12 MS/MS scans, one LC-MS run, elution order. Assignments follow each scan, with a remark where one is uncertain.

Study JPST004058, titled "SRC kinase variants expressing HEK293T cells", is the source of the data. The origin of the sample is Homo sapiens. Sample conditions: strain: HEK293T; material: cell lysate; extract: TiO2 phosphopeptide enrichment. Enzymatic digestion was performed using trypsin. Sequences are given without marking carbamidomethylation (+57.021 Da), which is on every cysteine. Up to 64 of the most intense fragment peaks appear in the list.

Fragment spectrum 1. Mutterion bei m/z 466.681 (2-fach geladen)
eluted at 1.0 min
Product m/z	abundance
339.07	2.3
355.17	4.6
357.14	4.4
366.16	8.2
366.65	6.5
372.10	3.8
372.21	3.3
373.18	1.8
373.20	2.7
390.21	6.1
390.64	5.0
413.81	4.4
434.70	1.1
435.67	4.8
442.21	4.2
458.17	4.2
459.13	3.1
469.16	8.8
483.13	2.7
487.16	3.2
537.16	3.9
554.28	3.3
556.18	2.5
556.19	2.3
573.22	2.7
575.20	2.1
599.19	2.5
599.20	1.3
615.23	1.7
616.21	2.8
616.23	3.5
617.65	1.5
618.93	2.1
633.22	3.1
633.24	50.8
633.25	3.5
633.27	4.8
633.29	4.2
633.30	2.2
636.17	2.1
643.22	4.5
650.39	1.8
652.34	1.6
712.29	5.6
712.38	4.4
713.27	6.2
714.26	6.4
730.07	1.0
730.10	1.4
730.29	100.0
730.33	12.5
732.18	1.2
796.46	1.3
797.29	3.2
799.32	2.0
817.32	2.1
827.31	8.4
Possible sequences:
* DSPY[Phospho]QSR: very strong, 98%
Assignments: y3 (390.21) | y4 (633.24) | y5 (730.29) | y6 (817.32) | y3-NH3 (373.18) | y4-H2O (615.23) | y4-NH3 (616.21) | y5-H2O (712.29) | y5-NH3 (713.27) | y5-NH3++ (357.14) | y6-H2O (799.32) | parent-NH3++ (458.17) | int. SPY[Phospho]Q (556.18)

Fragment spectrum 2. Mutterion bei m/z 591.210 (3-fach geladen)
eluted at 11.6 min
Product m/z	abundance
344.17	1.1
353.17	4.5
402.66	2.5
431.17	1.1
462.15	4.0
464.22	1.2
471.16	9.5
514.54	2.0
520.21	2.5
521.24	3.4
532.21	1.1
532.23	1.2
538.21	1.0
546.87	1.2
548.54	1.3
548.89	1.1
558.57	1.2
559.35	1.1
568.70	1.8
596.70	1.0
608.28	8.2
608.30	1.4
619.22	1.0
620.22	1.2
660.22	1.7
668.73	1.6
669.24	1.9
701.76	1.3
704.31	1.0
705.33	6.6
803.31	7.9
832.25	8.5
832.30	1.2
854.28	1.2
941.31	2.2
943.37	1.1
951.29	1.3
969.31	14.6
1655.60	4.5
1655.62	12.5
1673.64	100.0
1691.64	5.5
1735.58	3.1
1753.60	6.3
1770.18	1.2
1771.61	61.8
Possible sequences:
* DRDY[Phospho]SDHPSGGS[Phospho]YR: strong, 95%
Assignments: y5 (619.22) | y7 (803.31) | b6 (832.25) | b7 (969.31) | y4-H3PO4 (464.22) | y5-H3PO4 (521.24) | y6-H3PO4 (608.28) | y7-H3PO4 (705.33) | y7-H3PO4++ (353.17) | y12-H3PO4++ (701.76) | b7-H2O (951.29) | b9-NH3++ (568.70) | b10-H2O++ (596.70) | b12-H3PO4++ (668.73) | a7 (941.31) | parent (1771.61) | b12-H3PO4++ M+1 (669.24)

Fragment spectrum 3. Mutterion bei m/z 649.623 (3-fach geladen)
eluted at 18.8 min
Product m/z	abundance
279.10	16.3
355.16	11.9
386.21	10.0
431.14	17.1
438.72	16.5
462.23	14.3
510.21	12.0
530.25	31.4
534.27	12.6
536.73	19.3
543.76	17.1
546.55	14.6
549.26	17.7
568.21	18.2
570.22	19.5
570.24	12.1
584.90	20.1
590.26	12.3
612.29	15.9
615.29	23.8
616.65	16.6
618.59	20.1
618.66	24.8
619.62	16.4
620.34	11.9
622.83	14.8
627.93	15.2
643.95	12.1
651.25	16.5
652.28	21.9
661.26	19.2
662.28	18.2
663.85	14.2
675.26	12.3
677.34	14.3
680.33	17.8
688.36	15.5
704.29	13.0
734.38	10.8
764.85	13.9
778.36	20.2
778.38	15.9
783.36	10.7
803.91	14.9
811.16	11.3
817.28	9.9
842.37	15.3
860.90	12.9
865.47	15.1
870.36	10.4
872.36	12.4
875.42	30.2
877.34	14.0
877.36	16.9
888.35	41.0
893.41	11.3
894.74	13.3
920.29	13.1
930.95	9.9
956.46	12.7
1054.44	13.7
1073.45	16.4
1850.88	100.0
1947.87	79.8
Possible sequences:
* RAS[Phospho]PPDPSPSPSAASASER: weak, 55%
* RASPPDPS[Phospho]PSPSAASASER: very weak, 30%
The peaks do not settle the modification site.
Assignments, assuming the first: y4 (462.23) | y5 (549.26) | y8 (778.36) | y9 (875.42) | y11++ (530.25) | b6 (704.29) | b8 (888.35) | b10++ (536.73) | b8-H2O (870.36) | b10-H2O (1054.44) | b13-H3PO4++ (615.29) | parent-NH3+++ (643.95)

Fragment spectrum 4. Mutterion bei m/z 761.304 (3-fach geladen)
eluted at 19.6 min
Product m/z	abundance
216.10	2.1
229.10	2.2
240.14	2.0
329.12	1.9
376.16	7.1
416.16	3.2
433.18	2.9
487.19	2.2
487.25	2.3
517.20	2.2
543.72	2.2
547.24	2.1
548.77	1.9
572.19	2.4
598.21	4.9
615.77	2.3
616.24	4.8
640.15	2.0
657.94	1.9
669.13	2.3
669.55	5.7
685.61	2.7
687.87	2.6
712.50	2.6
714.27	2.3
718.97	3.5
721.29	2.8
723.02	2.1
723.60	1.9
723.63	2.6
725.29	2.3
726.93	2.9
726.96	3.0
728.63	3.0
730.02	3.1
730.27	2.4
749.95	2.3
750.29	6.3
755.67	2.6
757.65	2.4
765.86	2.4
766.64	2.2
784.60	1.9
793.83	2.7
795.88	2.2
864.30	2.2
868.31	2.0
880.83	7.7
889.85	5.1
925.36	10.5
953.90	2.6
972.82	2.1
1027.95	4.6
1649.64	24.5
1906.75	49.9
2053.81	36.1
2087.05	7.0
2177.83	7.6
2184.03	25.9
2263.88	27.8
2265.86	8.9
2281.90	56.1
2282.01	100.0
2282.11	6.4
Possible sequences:
* NNFGAEPPHQNGECY[Phospho]PNEK: strong, 90%
Assignments: y4 (487.25) | y5 (730.27) | y13 (1649.64) | y14++ (889.85) | y15++ (925.36) | y16 (1906.75) | y17 (2053.81) | b3 (376.16) | b4 (433.18) | y14-H2O++ (880.83) | b4-NH3 (416.16) | b5-NH3 (487.19) | b6-NH3 (616.24) | parent (2281.90)

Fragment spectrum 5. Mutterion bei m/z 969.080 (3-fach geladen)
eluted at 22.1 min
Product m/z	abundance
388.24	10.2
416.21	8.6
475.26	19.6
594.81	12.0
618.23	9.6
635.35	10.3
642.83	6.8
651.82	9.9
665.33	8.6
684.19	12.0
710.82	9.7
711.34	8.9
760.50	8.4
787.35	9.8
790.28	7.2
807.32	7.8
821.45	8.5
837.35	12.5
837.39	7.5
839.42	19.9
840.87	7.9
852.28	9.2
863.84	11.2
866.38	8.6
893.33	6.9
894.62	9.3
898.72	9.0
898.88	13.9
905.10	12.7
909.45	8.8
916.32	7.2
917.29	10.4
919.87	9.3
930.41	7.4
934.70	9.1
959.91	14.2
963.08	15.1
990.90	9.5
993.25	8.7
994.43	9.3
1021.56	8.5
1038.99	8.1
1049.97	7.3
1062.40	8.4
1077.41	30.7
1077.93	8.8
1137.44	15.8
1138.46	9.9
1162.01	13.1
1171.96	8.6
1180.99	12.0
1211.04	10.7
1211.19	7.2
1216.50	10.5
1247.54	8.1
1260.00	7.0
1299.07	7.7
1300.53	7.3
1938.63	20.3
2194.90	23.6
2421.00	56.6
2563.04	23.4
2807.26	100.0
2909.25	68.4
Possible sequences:
* VNEAAPEKPQDDSGTAGGIS[Phospho]S[Phospho]TSASVNR: very weak, 15%
* VNEAAPEKPQDDS[Phospho]GTAGGISS[Phospho]TSASVNR: very weak, 15%
* VNEAAPEKPQDDS[Phospho]GTAGGIS[Phospho]STSASVNR: very weak, 15%
* VNEAAPEKPQDDSGTAGGIS[Phospho]STS[Phospho]ASVNR: very weak, 10%
The peaks do not settle the modification site.
Assignments, assuming the first: y3 (388.24) | y4 (475.26) | y17++ (863.84) | y21 (2194.90) | y23 (2421.00) | y25 (2563.04) | b7 (711.34) | b8 (839.42) | y23-H3PO4++ (1162.01) | b14-H2O++ (710.82) | b20-NH3++ (994.43) | b21-H2O++ (1077.41) | b21-NH3++ (1077.93) | b23-NH3++ (1171.96) | b26-NH3++ (1300.53) | parent-H2O+++ (963.08)

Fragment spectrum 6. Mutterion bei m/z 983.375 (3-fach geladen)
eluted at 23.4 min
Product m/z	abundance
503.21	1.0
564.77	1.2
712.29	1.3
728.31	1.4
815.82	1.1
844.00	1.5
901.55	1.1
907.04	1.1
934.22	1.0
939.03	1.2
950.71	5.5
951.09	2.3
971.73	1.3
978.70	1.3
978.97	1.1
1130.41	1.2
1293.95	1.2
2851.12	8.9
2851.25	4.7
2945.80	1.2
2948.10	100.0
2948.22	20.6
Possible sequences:
* DDS[Phospho]THESLSQESES[Phospho]EEDGIHVDSQK: very weak, 10%
* DDSTHES[Phospho]LSQESES[Phospho]EEDGIHVDSQK: very weak, 10%
* DDSTHESLS[Phospho]QESES[Phospho]EEDGIHVDSQK: very weak, 5%
* DDSTHESLSQES[Phospho]ES[Phospho]EEDGIHVDSQK: very weak, 5%
The peaks do not settle the modification site.
Assignments, assuming the first: y12++ (712.29) | b22++ (1293.95) | parent-H3PO4+++ (950.71) | parent (2948.10)

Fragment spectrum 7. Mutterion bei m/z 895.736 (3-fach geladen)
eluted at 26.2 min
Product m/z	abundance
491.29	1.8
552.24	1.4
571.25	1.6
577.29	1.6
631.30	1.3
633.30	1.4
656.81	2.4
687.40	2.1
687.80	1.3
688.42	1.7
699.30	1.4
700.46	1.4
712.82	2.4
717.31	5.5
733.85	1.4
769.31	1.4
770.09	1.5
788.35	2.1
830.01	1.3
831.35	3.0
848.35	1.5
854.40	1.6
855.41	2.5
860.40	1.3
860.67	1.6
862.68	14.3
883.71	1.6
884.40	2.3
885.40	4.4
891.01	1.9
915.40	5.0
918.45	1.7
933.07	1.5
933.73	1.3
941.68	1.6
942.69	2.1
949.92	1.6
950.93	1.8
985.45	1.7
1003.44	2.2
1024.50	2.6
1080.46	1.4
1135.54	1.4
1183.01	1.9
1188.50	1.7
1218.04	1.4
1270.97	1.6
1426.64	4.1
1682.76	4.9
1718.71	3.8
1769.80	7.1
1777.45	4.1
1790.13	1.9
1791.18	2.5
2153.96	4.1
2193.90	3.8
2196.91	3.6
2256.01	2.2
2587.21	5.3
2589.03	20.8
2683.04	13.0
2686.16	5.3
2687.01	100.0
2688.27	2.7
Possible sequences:
* ATEETGQAQSGQANCQGLS[Phospho]PVSVASK: very strong, 98%
Assignments: y5 (491.29) | y7 (687.40) | y8 (854.40) | y10 (1024.50) | y12++ (656.81) | y13 (1426.64) | y16 (1682.76) | y17 (1769.80) | y17++ (885.40) | y21 (2153.96) | b7 (717.31) | b8 (788.35) | b10 (1003.44) | b12 (1188.50) | b17 (1718.71) | y11-NH3 (1135.54) | b6-H2O (571.25) | b7-H2O (699.30)

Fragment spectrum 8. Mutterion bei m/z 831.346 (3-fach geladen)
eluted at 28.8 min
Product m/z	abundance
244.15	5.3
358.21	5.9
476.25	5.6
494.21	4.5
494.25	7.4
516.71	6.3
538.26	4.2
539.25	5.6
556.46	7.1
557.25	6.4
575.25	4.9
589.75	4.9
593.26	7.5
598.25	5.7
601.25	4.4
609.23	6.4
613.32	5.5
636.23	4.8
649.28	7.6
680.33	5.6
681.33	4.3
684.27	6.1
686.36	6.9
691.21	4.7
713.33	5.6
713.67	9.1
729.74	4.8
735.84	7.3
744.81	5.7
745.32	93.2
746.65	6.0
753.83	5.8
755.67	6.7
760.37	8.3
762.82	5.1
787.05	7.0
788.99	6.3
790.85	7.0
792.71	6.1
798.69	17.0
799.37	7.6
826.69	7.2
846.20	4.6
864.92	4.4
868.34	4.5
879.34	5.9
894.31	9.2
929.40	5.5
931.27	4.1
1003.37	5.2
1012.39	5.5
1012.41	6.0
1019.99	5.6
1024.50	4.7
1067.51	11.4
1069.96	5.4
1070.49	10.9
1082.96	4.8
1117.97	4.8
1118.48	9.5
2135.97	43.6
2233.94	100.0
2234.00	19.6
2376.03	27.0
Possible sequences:
* EEPLS[Phospho]EEEPCTSTAIAS[Phospho]PEKK: weak, 45%
* EEPLSEEEPCTS[Phospho]TAIAS[Phospho]PEKK: very weak, 15%
* EEPLS[Phospho]EEEPCTST[Phospho]AIASPEKK: very weak, 10%
* EEPLSEEEPCT[Phospho]STAIAS[Phospho]PEKK: very weak, 5%
The peaks do not settle the modification site.
Assignments, assuming the first: y9 (1024.50) | y17++ (1012.41) | y19 (2233.94) | y19+++ (745.32) | b5 (636.23) | b7 (894.31) | y13-H3PO4++ (686.36) | y14-H2O++ (790.85) | y19-H3PO4 (2135.97) | b5-H3PO4 (538.26) | parent-H3PO4+++ (798.69)

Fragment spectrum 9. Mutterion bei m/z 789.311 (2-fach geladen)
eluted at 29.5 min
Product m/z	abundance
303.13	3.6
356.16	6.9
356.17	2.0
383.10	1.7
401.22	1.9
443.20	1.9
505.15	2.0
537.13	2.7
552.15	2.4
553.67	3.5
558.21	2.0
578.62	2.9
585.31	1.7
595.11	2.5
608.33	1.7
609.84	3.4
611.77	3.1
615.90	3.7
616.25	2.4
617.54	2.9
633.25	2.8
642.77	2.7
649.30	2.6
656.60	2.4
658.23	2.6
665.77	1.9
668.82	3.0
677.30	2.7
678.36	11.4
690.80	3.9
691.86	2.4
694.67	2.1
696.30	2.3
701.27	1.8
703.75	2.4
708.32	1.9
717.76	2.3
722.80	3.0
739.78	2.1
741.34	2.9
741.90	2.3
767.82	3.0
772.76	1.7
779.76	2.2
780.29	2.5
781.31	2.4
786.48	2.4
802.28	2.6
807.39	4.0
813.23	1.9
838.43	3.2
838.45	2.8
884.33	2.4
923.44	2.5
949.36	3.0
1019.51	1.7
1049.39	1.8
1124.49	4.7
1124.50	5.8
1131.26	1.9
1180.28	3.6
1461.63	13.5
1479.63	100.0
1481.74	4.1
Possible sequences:
* GS[Phospho]GTASDDEFENLR: weak, 55%
* GSGT[Phospho]ASDDEFENLR: very weak, 30%
The peaks do not settle the modification site.
Assignments, assuming the first: y5 (678.36) | y6 (807.39) | y9 (1124.49) | y12++ (677.30) | b4 (383.10) | b5-H3PO4 (356.16) | b7-H3PO4 (558.21) | b9-H3PO4 (802.28) | b10-H3PO4 (949.36) | parent-H2O++ (780.29)

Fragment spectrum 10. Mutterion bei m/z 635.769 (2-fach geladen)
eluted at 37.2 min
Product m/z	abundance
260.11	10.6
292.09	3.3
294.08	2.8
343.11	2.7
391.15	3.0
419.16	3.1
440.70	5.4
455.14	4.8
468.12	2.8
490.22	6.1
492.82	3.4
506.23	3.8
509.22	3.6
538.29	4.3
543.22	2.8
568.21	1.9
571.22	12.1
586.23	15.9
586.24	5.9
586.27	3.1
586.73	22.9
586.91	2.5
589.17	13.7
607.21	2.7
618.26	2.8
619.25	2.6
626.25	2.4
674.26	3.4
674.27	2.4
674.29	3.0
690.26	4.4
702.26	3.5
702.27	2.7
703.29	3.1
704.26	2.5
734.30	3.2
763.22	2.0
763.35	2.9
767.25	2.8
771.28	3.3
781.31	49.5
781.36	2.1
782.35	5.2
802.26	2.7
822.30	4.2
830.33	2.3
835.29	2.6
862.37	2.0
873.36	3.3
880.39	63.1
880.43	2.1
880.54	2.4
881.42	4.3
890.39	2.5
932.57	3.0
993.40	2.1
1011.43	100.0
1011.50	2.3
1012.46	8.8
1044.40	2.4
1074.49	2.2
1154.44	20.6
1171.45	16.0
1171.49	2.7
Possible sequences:
* VCMVY[Phospho]DLYK: strong, 95%
Assignments: y4 (538.29) | y5 (781.31) | y6 (880.39) | y6++ (440.70) | y7 (1011.43) | y8 (1171.45) | y8++ (586.23) | b2 (260.11) | b3 (391.15) | b4 (490.22) | y6-H2O (862.37) | y7-H2O (993.40) | y8-NH3 (1154.44) | int. VY[Phospho]DL (571.22) | int. MVY[Phospho]D (589.17) | y8++ M+1 (586.73)

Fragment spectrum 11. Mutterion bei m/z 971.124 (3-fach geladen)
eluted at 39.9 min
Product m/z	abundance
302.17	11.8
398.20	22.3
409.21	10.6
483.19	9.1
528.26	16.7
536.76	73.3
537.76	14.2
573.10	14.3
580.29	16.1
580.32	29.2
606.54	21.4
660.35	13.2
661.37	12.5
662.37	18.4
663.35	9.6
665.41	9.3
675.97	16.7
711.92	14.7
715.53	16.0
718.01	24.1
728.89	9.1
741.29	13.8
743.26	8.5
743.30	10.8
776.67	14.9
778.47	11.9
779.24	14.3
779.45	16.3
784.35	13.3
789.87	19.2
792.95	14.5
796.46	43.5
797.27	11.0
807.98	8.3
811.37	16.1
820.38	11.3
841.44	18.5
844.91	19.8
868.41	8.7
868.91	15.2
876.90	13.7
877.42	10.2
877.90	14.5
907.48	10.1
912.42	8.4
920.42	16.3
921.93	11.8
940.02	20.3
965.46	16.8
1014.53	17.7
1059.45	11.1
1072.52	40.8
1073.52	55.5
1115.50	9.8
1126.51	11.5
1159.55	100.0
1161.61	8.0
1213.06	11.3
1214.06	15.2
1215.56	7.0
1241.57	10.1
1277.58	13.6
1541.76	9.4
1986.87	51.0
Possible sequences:
* SLGTGAPVIES[Phospho]PYGETISPEDAPESISK: weak, 60%
* SLGTGAPVIESPY[Phospho]GETISPEDAPESISK: very weak, 25%
The peaks do not settle the modification site.
Assignments, assuming the first: y6 (660.35) | y10 (1072.52) | y10++ (536.76) | y11 (1159.55) | y18 (1986.87) | y22++ (1213.06) | b9 (796.46) | b10-H2O (907.48) | b16-H3PO4 (1541.76) | parent-NH3+++ (965.46) | int. TIS (302.17)

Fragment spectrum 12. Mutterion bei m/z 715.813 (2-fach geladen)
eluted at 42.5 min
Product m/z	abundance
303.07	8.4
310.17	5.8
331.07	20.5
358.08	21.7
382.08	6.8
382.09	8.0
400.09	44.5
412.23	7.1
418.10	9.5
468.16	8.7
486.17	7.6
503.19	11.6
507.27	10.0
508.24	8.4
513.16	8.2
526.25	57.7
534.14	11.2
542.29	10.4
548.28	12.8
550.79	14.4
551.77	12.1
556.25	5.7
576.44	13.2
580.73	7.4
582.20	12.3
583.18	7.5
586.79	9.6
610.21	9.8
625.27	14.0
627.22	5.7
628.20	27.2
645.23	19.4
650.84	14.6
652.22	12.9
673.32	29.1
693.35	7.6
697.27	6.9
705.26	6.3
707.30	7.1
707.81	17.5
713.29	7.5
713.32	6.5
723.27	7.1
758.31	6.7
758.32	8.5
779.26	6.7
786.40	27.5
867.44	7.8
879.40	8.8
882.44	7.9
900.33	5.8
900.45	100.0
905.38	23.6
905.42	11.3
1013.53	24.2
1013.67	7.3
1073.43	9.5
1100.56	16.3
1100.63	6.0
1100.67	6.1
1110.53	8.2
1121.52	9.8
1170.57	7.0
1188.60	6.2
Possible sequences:
* Y[Phospho]SSLNLFDTYK: very strong, 99%
Assignments: y2 (310.17) | y4 (526.25) | y5 (673.32) | y6 (786.40) | y7 (900.45) | y8 (1013.53) | y8++ (507.27) | y9 (1100.56) | y9++ (550.79) | b2 (331.07) | b3 (418.10) | b5 (645.23) | b6 (758.31) | b7 (905.38) | y4-H2O (508.24) | y7-H2O (882.44) | y10-NH3 (1170.57) | b3-H2O (400.09) | b5-H2O (627.22) | b5-NH3 (628.20) | a2 (303.07) | parent-NH3++ (707.30)